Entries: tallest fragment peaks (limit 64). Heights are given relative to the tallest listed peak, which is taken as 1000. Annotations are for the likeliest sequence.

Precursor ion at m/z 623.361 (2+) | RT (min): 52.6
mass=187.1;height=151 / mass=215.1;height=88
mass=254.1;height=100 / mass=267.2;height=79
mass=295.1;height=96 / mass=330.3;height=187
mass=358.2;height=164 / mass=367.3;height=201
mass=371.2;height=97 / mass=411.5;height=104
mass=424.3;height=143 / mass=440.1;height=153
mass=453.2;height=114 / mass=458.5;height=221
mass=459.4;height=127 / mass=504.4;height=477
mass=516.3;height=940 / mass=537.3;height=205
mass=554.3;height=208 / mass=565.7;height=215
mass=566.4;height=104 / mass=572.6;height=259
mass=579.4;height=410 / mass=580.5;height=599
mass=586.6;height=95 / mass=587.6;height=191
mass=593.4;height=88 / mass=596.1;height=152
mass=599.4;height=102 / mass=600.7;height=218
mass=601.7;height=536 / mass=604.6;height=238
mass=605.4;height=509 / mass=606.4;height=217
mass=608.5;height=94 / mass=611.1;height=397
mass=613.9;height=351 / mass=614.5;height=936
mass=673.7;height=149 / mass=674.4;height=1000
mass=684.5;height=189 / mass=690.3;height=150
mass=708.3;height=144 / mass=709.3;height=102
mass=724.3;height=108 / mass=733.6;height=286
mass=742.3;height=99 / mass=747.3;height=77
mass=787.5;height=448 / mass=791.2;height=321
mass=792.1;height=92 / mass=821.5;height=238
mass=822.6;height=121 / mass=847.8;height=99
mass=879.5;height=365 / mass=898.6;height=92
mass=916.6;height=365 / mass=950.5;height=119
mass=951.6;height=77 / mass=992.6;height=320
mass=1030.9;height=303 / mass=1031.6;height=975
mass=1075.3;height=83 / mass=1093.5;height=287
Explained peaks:
y2 +TK[+6.0201]: 254.1
y3 +L: 367.3
y4 +H: 504.4
y6 +GI: 674.4
y7 +L: 787.5
y8 +E: 916.6
y9 +D: 1031.6
y9²⁺: 516.3
b2 +TL: 215.1
b3 +D: 330.3
b7: 742.3
b8 +H: 879.5
b9 +L: 992.6
b10 +T: 1093.5
y5-H2O: 599.4
y8-H2O: 898.6
b5-H2O: 554.3
b7-H2O: 724.3
a2: 187.1
prec-H2O²⁺: 614.5
Rank 1: TLDELGIHLTK[+6.0201]
Conf.: 99%
Other candidates: nothing close
Molecular formula: C49[13C]6H94N14O18 | Share of listed intensity explained: 46% | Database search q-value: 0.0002 | Protein: 116 kDa U5 small nuclear ribonucleoprotein component (Eftud2, O08810) | Organism: Mus musculus | Neutral mass: 1244.707 Da | Residues the ladder does not order: T1-L2, G6-I7

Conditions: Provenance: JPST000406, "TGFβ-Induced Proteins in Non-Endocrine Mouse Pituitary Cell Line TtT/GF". The sample was prepared from Mus musculus. Conditions of this sample: strain: TtT/GF; material: cultured cells; silac mix: vehicle (light) and SB431542 TGFβ receptor I inhibitor (heavy); fraction: fraction 8. Enzymatic digestion was performed using trypsin. Source instrument: LTQ Orbitrap. Fragments were measured at unit resolution, so match them within 0.5 m/z.